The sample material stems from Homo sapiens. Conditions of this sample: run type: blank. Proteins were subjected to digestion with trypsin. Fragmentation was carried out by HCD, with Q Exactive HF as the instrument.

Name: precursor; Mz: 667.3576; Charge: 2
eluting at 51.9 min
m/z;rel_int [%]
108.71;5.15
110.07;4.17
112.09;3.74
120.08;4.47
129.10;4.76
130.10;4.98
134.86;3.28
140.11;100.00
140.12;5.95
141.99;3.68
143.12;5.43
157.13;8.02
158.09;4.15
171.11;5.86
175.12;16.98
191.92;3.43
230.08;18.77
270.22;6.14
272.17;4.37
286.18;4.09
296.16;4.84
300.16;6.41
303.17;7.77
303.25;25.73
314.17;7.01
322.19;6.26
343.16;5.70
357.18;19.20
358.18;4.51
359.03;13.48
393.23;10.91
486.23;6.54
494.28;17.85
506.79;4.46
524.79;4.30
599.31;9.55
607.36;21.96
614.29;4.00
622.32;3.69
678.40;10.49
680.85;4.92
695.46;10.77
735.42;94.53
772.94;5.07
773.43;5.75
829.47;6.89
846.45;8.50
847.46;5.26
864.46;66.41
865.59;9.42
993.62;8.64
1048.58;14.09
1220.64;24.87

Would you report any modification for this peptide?
Yes, it is modified: propionylation on K4.

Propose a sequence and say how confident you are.
IGDK[+56.0262]EGALTAFR
Chance of being right: 0.90
Alternative assignments: none

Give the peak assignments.
735.42 y7, 864.46 y8, 1220.64 y11, 607.36 y5, 357.18 internal GDK[+56.0262], 494.28 y4, 175.12 y1, 1048.58 y9, 393.23 y3, 678.40 y6, 599.31 b5, 846.45 y8-H2O, 314.17 internal K[+56.0262]E, 300.16 internal DK[+56.0262], 322.19 y2, 171.11 b2, 143.12 a2, 296.16 internal K[+56.0262]E-H2O, 120.08 immonium F, 524.79 y9 2+, 158.09 y1-NH3, 286.18 internal ALT, 112.09 immonium R-NH3

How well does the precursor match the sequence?
The error is -2.3 ppm, given a calculated m/z of 667.3592.

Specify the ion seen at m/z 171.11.
mz=171.11; ion=b2; description=the first 2 residues (IG), charge 1+

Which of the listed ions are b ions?
b2 and b5.

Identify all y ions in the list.
y1, y2, y3, y4, y5, y6, y7, y8, y9 and y11.